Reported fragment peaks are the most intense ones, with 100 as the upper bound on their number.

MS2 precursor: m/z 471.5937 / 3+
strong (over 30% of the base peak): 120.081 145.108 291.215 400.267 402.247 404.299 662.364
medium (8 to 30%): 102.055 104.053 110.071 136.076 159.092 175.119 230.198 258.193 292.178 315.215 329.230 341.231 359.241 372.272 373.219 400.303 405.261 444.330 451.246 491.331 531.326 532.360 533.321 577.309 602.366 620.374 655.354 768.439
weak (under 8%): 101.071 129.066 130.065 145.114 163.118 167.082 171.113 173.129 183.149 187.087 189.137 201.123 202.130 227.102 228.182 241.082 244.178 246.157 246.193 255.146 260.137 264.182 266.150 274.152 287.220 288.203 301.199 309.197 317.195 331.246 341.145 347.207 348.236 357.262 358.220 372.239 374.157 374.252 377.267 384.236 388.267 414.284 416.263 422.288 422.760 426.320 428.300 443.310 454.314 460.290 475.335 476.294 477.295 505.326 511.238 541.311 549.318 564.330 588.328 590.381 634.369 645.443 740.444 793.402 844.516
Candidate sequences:
- [iTRAQ4plex]-FIQEMESLK[iTRAQ4plex]	very strong, 99%
Mods: an iTRAQ 4-plex tag on the N-terminus and an iTRAQ 4-plex tag on K9
Formula: C58[13C]6H105N13[15N]2O18S
Theoretical neutral mass: 1411.7625 Da
Error: -2.3 ppm
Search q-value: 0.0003
Protein match: Cilia- and flagella-associated protein 57 (Cfap57, Q9D180)
Location: 736-744
Protein's organism: Mus musculus
Observed mass: 1411.759 Da
Order not fixed by the main ion series: none
Peaks accounted for:
- 291.22: y1
- 120.08: immonium F
- 404.30: y2
- 662.36: b4
- 145.11: cleaved tag
- 491.33: y3
- 533.32: b3
- 405.26: b2
- 292.18: b1
- 620.37: y4
- 104.05: immonium M
- 602.37: y4-H2O
- 102.06: immonium E
- 634.37: a4
- 505.33: a3
- 101.07: immonium Q
- 793.40: b5
- 264.18: a1
- 377.27: a2

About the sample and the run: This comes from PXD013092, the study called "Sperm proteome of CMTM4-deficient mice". Source species: Mus musculus. The sample was digested using trypsin. Acquisition instrument: Q Exactive.